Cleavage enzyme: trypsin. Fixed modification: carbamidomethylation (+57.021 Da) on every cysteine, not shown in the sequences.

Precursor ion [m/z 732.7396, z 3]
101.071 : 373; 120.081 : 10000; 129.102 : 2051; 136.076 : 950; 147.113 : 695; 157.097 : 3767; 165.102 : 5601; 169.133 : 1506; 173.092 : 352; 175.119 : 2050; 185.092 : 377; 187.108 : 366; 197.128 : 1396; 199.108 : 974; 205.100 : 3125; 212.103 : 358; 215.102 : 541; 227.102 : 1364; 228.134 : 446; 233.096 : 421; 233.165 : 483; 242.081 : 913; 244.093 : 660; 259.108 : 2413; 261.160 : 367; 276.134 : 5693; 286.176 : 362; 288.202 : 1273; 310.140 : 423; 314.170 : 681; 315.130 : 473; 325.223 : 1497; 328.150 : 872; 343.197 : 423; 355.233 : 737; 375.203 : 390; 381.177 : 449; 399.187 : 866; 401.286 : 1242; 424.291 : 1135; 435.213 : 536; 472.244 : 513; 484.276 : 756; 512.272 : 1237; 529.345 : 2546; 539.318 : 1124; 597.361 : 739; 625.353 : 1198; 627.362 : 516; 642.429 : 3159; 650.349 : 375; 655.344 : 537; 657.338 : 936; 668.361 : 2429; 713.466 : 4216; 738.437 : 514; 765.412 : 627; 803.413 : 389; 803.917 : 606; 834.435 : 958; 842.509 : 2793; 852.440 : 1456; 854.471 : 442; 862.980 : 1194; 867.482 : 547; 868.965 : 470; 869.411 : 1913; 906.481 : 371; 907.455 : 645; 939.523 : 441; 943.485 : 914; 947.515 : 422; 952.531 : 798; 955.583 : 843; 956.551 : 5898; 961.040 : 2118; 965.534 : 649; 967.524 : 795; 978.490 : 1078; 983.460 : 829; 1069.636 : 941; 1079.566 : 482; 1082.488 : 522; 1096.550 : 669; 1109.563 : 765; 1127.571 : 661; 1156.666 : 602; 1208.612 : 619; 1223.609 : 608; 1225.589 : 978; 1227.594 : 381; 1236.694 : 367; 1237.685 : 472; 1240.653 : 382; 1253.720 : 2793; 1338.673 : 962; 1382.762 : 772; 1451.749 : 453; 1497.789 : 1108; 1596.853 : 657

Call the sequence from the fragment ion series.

Given a precursor m/z of 732.7396 and a charge of 3+, the neutral mass equals 2195.197 Da.

With water plus a proton (19.018) as the starting point, the y ladder from the C-terminus reads:
y1 175.119: +156.101 = R
y2 288.202: +113.083 = L/I
y3 401.286: +113.084 = L/I
y4 529.345: +128.059 = Q
y5 642.429: +113.084 = L/I
y6 713.466: +71.037 = A
y7 842.509: +129.043 = E
y8 956.551: +114.042 = N
y9 1069.636: +113.085 = L/I
y10 1156.666: +87.030 = S
y11 1253.720: +97.054 = P
y12 1382.762: +129.042 = E
y13 1497.789: +115.027 = D
y14 1596.853: +99.064 = V
From the end of the y ladder to the whole peptide (MH+): 599.35 = a gap that this step does not resolve

b series | from N-terminus | start H+ (1.007):
b2 276.134: +275.127 = maybe F + Q, or K + M(+15.99); order not shown
b ion 943.485: +667.351 = a gap that this step does not resolve
b ion 1127.571: +184.086 = maybe P + S; order not shown
b ion 1240.653: +113.082 = L/I

From b 276.134, y 1596.853 and the neutral mass: 324.22 = a gap that this step does not resolve

That gives [275.127][324.22]VDEPSLNEALQLLR; these steps do not settle the rest. L is written for L/I.

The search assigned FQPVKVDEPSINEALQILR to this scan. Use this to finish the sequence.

275.127 Da is FQ, whose residues add up to 275.127.
324.22 Da is PVK, whose residues add up to 324.216.
Peptide mass: 2195.195 Da (calculated).

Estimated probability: 99%
Fragment matches: 120.081 -> imm. F | 956.551 -> y8 | 276.134 -> b2 | 713.466 -> y6 | 157.097 -> PS-CO internal | 642.429 -> y5 | 842.509 -> y7 | 1253.720 -> y11 | 529.345 -> y4 | 668.361 -> PVKVDE internal | 259.108 -> b2-NH3 | 961.040 -> y17(2+) | 175.119 -> y1 | 169.133 -> PV-CO internal | 325.223 -> PVK internal | 197.128 -> PV internal | 227.102 -> EP internal | 288.202 -> y2 | 401.286 -> y3 | 862.980 -> y15(2+) | 424.291 -> PVKV internal | 539.318 -> PVKVD internal | 1497.789 -> y13 | 199.108 -> EP-CO internal | 834.435 -> b15(2+) | 1069.636 -> y9 | 943.485 -> b8 | 952.531 -> y17-NH3(2+) | 1382.762 -> y12 | 1109.563 -> b10-H2O | 355.233 -> LQI internal | 314.170 -> EAL internal | 1127.571 -> b10 | 244.093 -> NE internal | 1596.853 -> y14 | 1156.666 -> y10 | 215.102 -> VD internal | 627.362 -> y11(2+) | 472.244 -> b8(2+) | 315.130 -> NEA internal | 228.134 -> IN internal | 854.471 -> y15-NH3(2+) | 939.523 -> y8-NH3 | 343.197 -> KVD internal | 1240.653 -> b11 | 185.092 -> PS internal | 101.071 -> imm. Q | 1236.694 -> y11-NH3 | 187.108 -> VD-CO internal